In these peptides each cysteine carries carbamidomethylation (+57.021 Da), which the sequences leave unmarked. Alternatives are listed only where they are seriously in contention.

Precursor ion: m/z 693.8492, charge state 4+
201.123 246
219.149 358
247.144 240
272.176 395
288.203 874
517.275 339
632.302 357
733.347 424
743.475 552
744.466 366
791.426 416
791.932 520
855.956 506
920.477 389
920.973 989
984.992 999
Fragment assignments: 288.20: y_2 | 517.28: y_4 | 632.30: y_5 | 733.35: y_6 | 791.43: b_13++ | 855.96: b_14++ | 920.48: b_15++ | 984.99: b_16++ | 201.12: SL internal | 791.93: b_13++ M+1
Assignment: NREILEESLRLLDEEEATDNDLR
Probability correct: 0.90
Modified residues: none
Molecular formula: C114H190N34O46
Monoisotopic mass: 2771.3573 Da
Intensity explained: 64%
Backbone bonds with an ion: 8 of 22
Neutral mass: 2771.368 Da
Order not fixed by the main ion series: N1-D13, N20-D21, L22-R23

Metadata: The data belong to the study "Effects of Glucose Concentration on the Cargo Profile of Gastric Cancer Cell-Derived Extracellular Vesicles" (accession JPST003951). The origin of the sample is Mus musculus. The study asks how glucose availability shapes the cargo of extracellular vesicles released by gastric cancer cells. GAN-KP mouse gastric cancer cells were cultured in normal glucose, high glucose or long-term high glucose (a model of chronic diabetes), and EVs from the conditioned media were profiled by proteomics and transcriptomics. Sample details: strain: GAN-KP gastric cancer cells; material: extracellular vesicles from conditioned medium. Proteins were proteolysed with trypsin. MS used: Q Exactive.